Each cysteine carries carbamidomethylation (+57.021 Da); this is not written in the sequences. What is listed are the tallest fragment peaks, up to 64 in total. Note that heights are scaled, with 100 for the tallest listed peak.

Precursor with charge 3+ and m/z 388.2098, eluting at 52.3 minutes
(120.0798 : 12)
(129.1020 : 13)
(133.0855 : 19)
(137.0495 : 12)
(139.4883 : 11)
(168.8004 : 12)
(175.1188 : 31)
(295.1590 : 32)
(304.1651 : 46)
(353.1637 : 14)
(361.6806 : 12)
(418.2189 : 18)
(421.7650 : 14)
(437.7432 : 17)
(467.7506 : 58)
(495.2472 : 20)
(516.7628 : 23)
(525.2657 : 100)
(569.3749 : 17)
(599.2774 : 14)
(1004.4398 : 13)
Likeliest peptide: IDVLDPALLR and a calcium ion in place of two protons (+37.947 Da), position not fixed by the fragments (confidence 90%)
From protein: 26S protease regulatory subunit 6A (rpt-5, O76371); Organism: Caenorhabditis elegans
Fragment assignments:
(120.0798 : 12) = ?
(129.1020 : 13) = ?
(133.0855 : 19) = ?
(137.0495 : 12) = ?
(139.4883 : 11) = ?
(168.8004 : 12) = ?
(175.1188 : 31) = y1
(295.1590 : 32) = ?
(304.1651 : 46) = ?
(353.1637 : 14) = y6-NH3^2+
(361.6806 : 12) = y6^2+
(418.2189 : 18) = y7^2+
(421.7650 : 14) = ?
(437.7432 : 17) = ?
(467.7506 : 58) = y8^2+
(495.2472 : 20) = ?
(516.7628 : 23) = ?
(525.2657 : 100) = y9^2+
(569.3749 : 17) = y5
(599.2774 : 14) = ?
(1004.4398 : 13) = ?

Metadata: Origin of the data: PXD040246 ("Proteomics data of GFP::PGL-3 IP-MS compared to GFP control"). The sample was taken from Caenorhabditis elegans. Recorded for this sample: material: embryos; treatment: heat stress (26 °C); extract: GFP-Trap immunoprecipitation. Digest: trypsin. These are HCD spectra acquired on Orbitrap Exploris 480.